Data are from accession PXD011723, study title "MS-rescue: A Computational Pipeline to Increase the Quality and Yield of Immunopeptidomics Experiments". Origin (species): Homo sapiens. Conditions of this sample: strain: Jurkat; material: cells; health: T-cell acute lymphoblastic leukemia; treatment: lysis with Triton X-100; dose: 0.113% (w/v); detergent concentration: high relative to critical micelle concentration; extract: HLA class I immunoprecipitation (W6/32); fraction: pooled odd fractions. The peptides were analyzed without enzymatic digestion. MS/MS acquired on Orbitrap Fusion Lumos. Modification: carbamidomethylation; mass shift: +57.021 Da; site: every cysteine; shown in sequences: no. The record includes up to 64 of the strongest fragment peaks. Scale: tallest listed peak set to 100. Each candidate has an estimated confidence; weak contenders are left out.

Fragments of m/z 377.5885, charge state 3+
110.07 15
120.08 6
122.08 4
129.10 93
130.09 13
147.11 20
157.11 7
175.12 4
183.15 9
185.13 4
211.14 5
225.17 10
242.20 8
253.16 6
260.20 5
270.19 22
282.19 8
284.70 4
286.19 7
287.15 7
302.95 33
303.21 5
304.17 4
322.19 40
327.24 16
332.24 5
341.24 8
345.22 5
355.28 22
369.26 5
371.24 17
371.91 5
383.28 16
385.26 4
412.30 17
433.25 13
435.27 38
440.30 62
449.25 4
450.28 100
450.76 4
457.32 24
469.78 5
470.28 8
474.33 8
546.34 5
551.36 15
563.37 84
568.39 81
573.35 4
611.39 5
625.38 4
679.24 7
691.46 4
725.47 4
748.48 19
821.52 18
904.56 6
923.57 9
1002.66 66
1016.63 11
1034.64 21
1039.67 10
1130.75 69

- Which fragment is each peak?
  {"y1 +K": 147.11, "y2 +R": 303.21, "y3 +F": 450.28, "y4 +I": 563.37, "y4++": 282.19, "y5 +K": 691.46, "y6 +G": 748.48, "b2 +RL": 270.19, "b3 +L": 383.28, "b4 +G": 440.30, "b5 +K": 568.39, "b5++": 284.70, "b6++ +I": 341.24, "y1-H2O": 129.10, "y1-NH3": 130.09, "y2-NH3": 286.19, "y3-NH3": 433.25, "y4-NH3": 546.34, "b2-NH3": 253.16, "b5-NH3": 551.36, "b6-H2O++": 332.24, "a2": 242.20, "a3": 355.28, "a4": 412.30, "prec-NH3+++": 371.91, "prec": 1130.75, "int FR": 304.17, "F immonium": 120.08}

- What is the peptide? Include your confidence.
  RLLGKIFRK
P(correct): 99%

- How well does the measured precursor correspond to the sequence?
  The deviation from the calculated m/z of 377.5889 is -1.0 ppm.